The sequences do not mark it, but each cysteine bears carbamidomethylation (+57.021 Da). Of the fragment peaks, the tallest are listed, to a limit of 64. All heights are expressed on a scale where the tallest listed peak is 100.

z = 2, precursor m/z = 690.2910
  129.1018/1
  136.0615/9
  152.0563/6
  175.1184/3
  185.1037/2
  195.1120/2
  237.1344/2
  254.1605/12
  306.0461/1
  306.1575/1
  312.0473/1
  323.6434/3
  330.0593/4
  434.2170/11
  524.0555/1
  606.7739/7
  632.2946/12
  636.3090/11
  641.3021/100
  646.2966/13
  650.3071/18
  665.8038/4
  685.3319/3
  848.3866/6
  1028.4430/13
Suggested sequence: PRPSES(ph)PDQMR (strong, 90%) or PRPS(ph)ESPDQMR (very weak, 10%)
The site of the modification is ambiguous.
Modifications: phosphorylation on S6
Calculated mass: 1378.5701 Da
Precursor mass error: -1.9 ppm
Cleavages seen: 5 of 10
Protein match: Period circadian protein homolog 3 (PER3, P56645)
Neutral mass: 1378.567 Da
Cleavage: one end was not made by the enzyme
Order not fixed by the main ion series: P1-R2, P3-S6, P7-D8
Annotation under the best match: y1 (175.1184), b2-NH3 (237.1344), b2 (254.1605), y2 (306.1575), y3 (434.2170), b6-H3PO4 (636.3090), precursor-H3PO4++ (641.3021), y5 (646.2966), b8-H3PO4 (848.3866), y9-H3PO4 (1028.4430)

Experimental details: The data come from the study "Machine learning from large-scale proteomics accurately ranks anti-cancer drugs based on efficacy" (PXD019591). Derived from Homo sapiens. Sample details: material: cancer cell line. For digestion, trypsin was used. The spectra were recorded on Q Exactive Plus.